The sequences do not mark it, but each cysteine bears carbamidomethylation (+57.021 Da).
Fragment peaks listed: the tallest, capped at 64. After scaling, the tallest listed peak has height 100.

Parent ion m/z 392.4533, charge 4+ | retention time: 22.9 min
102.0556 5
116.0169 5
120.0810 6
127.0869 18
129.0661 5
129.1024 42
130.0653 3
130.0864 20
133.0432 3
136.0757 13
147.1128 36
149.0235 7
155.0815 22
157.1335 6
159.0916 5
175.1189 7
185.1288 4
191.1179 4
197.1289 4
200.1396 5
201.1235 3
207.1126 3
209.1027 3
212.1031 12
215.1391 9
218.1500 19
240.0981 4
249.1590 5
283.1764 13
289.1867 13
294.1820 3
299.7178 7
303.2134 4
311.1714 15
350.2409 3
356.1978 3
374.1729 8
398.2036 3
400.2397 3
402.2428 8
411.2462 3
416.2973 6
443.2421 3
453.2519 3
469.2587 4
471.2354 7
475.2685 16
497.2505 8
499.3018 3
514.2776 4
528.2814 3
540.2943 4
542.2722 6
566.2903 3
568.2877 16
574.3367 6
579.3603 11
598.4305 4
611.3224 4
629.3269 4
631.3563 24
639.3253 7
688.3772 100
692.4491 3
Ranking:
1. NKEDCVEIYIKR (90%)
Molecular formula: C67H111N19O22S; Calculated monoisotopic mass: 1565.7872 Da; Precursor error: -2.0 ppm; Backbone bonds with an ion: 6 of 11; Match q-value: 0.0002; Protein match: L-selectin (SELL, P14151); Residues: 124-135; Species: Homo sapiens; Observed mass: 1565.784 Da
Marked peaks:
102.0556 5 immonium E
116.0169 5 ?
120.0810 6 ?
127.0869 18 ?
129.0661 5 ?
129.1024 42 ?
130.0653 3 ?
130.0864 20 ?
133.0432 3 immonium C(cam)
136.0757 13 immonium Y
147.1128 36 ?
149.0235 7 ?
155.0815 22 ?
157.1335 6 ?
159.0916 5 ?
175.1189 7 y_1
185.1288 4 ?
191.1179 4 ?
197.1289 4 ?
200.1396 5 y_3-NH3++
201.1235 3 ?
207.1126 3 ?
209.1027 3 ?
212.1031 12 ?
215.1391 9 ?
218.1500 19 ?
240.0981 4 ?
249.1590 5 ?
283.1764 13 ?
289.1867 13 ?
294.1820 3 ?
299.7178 7 ?
303.2134 4 y_2
311.1714 15 ?
350.2409 3 ?
356.1978 3 ?
374.1729 8 ?
398.2036 3 ?
400.2397 3 ?
402.2428 8 y_6-H2O++
411.2462 3 y_6++
416.2973 6 y_3
443.2421 3 ?
453.2519 3 ?
469.2587 4 ?
471.2354 7 ?
475.2685 16 ?
497.2505 8 ?
499.3018 3 ?
514.2776 4 ?
528.2814 3 ?
540.2943 4 ?
542.2722 6 ?
566.2903 3 ?
568.2877 16 ?
574.3367 6 ?
579.3603 11 y_4
598.4305 4 ?
611.3224 4 ?
629.3269 4 ?
631.3563 24 ?
639.3253 7 ?
688.3772 100 ?
692.4491 3 y_5

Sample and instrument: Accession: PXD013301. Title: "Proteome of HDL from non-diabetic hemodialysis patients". Taxon: Homo sapiens. Conditions of this sample: material: HDL from plasma; clinical group: healthy control (potential kidney donor). enzyme=trypsin. Source instrument: Q Exactive.